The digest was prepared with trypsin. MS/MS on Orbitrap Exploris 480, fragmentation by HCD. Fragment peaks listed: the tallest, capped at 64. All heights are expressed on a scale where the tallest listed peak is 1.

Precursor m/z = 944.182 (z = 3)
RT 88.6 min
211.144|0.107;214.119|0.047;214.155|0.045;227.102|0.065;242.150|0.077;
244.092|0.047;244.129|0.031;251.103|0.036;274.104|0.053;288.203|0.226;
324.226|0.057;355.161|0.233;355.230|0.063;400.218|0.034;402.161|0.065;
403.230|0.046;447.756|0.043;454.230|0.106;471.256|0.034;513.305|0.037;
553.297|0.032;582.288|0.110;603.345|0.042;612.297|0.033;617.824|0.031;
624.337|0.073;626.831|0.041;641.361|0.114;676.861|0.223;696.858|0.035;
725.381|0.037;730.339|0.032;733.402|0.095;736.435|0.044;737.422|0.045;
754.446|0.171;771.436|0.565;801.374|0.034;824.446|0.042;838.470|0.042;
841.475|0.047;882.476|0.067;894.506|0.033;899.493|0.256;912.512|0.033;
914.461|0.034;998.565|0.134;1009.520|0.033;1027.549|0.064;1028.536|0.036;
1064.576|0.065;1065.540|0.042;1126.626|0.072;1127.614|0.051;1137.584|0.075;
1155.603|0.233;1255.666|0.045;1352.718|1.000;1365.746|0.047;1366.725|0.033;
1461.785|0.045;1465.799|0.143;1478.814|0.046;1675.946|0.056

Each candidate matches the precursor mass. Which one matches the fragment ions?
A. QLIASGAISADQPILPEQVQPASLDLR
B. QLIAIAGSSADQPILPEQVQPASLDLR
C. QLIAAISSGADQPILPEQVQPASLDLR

Option A: QLIASGAISADQPILPEQVQPASLDLR. Tally of matched b and y ions: 25 for A, 23 for B and 22 for C.

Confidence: secure
Annotation:
288.203: y2
403.230: y3
603.345: y5
771.436: y7
899.493: y8
998.565: y9
1126.626: y10
1255.666: y11
1352.718: y12
676.861: y12++
1465.799: y13
733.402: y13++
1675.946: y15
838.470: y15++
242.150: b2
355.230: b3
513.305: b5
641.361: b7
754.446: b8
841.475: b9
912.512: b10
1027.549: b11
1155.603: b12
1365.746: b14
1478.814: b15
882.476: y8-NH3
553.297: b6-NH3
624.337: b7-NH3
736.435: b8-H2O
737.422: b8-NH3
824.446: b9-NH3
894.506: b10-H2O
1009.520: b11-H2O
1137.584: b12-H2O
1461.785: b15-NH3
214.155: a2
211.144: internal PI
227.102: internal PE
244.092: internal DQ
274.104: internal SAD
324.226: internal PIL
355.161: internal PEQ
402.161: internal SADQ
454.230: internal DQPI
582.288: internal PEQVQ